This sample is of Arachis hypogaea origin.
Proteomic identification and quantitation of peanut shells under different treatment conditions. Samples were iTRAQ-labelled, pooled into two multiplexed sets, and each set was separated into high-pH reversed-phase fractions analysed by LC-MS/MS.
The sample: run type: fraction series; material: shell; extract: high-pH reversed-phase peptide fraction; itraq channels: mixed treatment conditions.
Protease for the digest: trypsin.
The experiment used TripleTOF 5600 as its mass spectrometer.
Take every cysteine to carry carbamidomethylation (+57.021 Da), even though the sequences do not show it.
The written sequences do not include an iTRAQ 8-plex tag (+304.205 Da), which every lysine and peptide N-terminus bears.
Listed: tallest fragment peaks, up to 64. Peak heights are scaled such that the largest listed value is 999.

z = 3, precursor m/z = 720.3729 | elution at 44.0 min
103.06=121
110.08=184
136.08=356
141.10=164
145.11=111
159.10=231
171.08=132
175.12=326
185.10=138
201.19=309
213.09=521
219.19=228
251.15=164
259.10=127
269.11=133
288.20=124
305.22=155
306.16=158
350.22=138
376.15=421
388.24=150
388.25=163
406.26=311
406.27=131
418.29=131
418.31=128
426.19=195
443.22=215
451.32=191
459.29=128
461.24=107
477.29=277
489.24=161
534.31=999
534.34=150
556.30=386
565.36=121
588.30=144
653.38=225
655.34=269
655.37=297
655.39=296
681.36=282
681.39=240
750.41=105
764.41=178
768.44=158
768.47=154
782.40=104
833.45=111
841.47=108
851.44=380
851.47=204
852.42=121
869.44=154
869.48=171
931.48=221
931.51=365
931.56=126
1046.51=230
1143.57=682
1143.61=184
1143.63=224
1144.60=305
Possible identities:
  TAGFTSFPDYLVLHMR: 98%
Formula: C93[13C]7H151N24[15N]O26S
Precursor error: -10.1 ppm
Intensity explained: 38%
Bond coverage: 12 of 15
Observed mass: 2158.097 Da
Peaks accounted for: 306.16 is y2; 350.22 is internal VLH; 376.15 is internal PDY; 406.26 is b1; 426.19 is y3-NH3; 443.22 is y3; 459.29 is b2-H2O; 477.29 is b2; 489.24 is internal PDYL; 534.31 is b3; 556.30 is y4; 588.30 is internal PDYLV; 655.37 is y5; 681.39 is b4; 768.44 is y6; 841.47 is a6; 851.44 is b6-H2O; 869.48 is b6; 931.51 is y7; 1143.61 is y9